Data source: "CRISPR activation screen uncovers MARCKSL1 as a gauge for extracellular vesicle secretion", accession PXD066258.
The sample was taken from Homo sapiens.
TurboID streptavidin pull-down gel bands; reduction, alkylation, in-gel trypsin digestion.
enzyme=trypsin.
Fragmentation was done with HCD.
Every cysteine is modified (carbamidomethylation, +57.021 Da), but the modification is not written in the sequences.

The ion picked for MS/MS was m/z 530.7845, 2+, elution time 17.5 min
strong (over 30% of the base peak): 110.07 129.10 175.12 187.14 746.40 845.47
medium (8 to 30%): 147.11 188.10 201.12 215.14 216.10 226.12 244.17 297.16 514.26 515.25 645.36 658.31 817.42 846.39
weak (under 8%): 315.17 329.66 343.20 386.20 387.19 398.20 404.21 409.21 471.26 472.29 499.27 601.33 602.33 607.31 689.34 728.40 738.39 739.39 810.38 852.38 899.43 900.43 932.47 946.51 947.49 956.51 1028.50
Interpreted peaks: y1 (147.11), y3 (404.21), y5 (645.36), y6 (746.40), y7 (845.47), b2 (216.10), b3 (315.17), y1-H2O (129.10), y3-H2O (386.20), y3-NH3 (387.19), y4-H2O (514.26), y4-NH3 (515.25), b3-H2O (297.16), b4-H2O (398.20), a2 (188.10), int. TI-CO (187.14), int. TV (201.12), int. TI (215.14), int. TIQ (343.20), int. TIQQ (471.26)
Candidate sequences: {"NTVTIQQEK": "secure, 99%"}
Molecular formula: C44H77N13O17
Theoretical neutral mass: 1059.5560 Da
Mass error: -1.5 ppm
Cleavages seen: 5 of 8
Source protein: Spindle assembly abnormal protein 6 homolog (SASS6, Q6UVJ0)
Position in protein: 405-413
Taxon: Homo sapiens
Order not fixed by the main ion series: N1-T2, I5-Q6, Q7-E8